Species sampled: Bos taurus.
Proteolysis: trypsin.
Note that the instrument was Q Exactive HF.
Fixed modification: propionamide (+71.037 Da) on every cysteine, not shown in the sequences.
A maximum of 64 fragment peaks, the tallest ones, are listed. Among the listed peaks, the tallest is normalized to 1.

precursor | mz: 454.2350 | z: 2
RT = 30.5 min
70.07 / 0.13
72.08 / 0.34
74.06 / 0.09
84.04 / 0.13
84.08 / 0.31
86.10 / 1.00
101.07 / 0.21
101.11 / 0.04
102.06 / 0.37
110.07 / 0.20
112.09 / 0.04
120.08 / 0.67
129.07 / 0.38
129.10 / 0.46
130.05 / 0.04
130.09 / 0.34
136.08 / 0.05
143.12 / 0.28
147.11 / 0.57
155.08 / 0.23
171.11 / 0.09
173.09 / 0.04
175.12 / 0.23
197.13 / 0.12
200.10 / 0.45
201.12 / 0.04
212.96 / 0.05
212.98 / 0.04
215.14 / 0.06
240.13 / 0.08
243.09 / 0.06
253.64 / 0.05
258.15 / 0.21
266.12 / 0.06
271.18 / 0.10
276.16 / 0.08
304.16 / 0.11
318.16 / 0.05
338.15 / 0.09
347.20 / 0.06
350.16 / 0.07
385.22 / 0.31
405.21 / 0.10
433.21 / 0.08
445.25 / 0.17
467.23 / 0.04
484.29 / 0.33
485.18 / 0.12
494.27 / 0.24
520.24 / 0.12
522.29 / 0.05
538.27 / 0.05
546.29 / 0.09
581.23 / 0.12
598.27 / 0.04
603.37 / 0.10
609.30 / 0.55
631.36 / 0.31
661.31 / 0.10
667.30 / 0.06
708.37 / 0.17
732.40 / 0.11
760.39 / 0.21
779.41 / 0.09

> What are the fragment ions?
120.08 imm(F); 609.30 y5; 200.10 b3; 129.07 b2; 72.08 imm(V); 494.27 y4; 175.12 y1; 101.07 a2; 708.37 y6; 779.41 y7; 74.06 imm(T); 433.21 int AVDF; 347.20 y3; 112.09 imm(R-NH3)

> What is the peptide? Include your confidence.
GAAVDFTAR (0.99)
Probably co-isolated: RLDVFEK, charge 2, m/z 453.76; its peaks: 147.11 y1; 276.16 y2; 385.22 b3; 484.29 b4; 522.29 y4; 631.36 b5